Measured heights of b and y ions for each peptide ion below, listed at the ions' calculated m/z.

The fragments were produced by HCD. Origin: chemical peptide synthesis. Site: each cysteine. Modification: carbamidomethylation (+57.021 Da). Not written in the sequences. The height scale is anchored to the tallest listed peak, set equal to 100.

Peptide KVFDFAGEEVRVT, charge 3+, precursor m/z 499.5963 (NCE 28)
120.0655[20] y1+
219.1339[4] y2+
228.1707[4] b2+
237.6554[1] y4++
245.6366[1] b4++
302.1767[2] y5++
319.1708[2] b5++
354.6894[11] b6++
366.6980[2] y6++
375.2350[42] y3+
375.2391[42] b3+
383.2001[3] b7++
395.2087[5] y7++
430.7273[2] y8++
447.7214[1] b8++
474.3035[76] y4+
490.2660[38] b4+
504.2614[1] y9++
512.2427[1] b9++
603.3461[100] y5+
637.3344[79] b5+
639.8275[12] b11++
689.3617[4] b12++
708.3715[26] b6+
732.3887[20] y6+
765.3930[24] b7+
789.4101[66] y7+
860.4472[4] y8+
894.4356[11] b8+
1007.5156[1] y9+
1023.4782[4] b9+
1122.5426[1] y10+
1122.5466[1] b10+

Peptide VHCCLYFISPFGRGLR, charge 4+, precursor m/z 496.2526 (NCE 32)
175.1190[7] y1+
237.1346[6] b2+
268.1609[3] y7+++
279.1016[1] b4++
288.2030[1] y2+
297.1716[1] y8+++
335.6436[2] b5++
345.2245[1] y3+
353.2114[2] y6++
383.8891[1] y10+++
397.1653[5] b3+
401.7378[22] y7++
417.1753[1] b6++
438.2435[1] y11+++
445.2538[63] y8++
490.7095[1] b7++
501.7958[67] y9++
557.1959[22] b4+
575.3300[100] y10++
656.8617[28] y11++
670.2800[23] b5+
793.4190[1] y13++
802.4683[2] y7+
833.3433[11] b6+
889.5002[2] y8+
980.4117[5] b7+

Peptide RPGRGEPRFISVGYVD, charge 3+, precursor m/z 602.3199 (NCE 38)
134.0448[16] y1+
233.1132[29] y2+
234.1455[3] b4++
254.1611[4] b2+
262.6562[2] b5++
311.1826[2] b3+
327.1775[15] b6++
453.7545[3] b8++
524.3052[3] b5+
527.2887[2] b9++
583.8307[3] b10++
627.3467[9] b11++
653.3478[8] b6+
676.8809[9] b12++
705.3917[100] b13++
786.9233[47] b14++
824.9257[5] y15++
1152.6047[5] y10+